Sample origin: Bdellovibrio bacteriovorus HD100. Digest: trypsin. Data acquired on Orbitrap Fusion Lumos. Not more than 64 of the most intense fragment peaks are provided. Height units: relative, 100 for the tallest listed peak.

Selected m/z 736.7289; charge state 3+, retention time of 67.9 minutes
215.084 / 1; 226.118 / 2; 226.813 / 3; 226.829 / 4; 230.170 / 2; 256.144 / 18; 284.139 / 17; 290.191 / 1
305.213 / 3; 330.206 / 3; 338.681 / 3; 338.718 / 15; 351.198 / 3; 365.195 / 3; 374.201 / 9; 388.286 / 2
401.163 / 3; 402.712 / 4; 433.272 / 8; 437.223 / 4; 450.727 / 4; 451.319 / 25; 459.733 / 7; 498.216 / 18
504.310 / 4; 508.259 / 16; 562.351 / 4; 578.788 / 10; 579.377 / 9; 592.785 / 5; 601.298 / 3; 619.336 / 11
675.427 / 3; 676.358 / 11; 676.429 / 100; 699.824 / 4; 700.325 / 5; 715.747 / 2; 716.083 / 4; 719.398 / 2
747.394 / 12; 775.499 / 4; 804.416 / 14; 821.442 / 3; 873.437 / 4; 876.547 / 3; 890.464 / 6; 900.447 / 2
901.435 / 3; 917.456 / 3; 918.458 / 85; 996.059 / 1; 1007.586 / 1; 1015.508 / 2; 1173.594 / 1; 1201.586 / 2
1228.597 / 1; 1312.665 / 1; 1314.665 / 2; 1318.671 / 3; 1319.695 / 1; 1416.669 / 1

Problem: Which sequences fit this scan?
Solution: [+304.2071]-QADGAGNPWMTVPQK[+304.2071] (99%)

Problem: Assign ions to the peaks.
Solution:
  676.429 y3
  918.458 b7
  451.319 y1
  256.144 int PW-CO
  284.139 int PW
  338.718 y3²⁺
  804.416 b6
  747.394 b5
  676.358 b4
  619.336 b3
  579.377 y2
  433.272 b1
  890.464 a7
  504.310 b2
  562.351 y2-NH3
  775.499 y4
  901.435 b7-NH3
  305.213 cleaved tag
  330.206 y3-NH3²⁺
  876.547 y5
  719.398 a5
  900.447 b7-H2O
  1015.508 b8
  226.118 int PQ
  1201.586 b9
  1007.586 y6
  290.191 y2²⁺
  1173.594 a9

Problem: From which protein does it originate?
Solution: 30S ribosomal protein S1 (B9G79_12765, A0A1Z3NA98), residues 278 to 292.

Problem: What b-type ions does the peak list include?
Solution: b1, b2, b3, b4, b5, b6, b7, b8 and b9.

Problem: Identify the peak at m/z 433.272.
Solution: The peak at m/z 433.272 is b1: the first residue (Q), charge 1+.

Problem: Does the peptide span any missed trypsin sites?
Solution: No.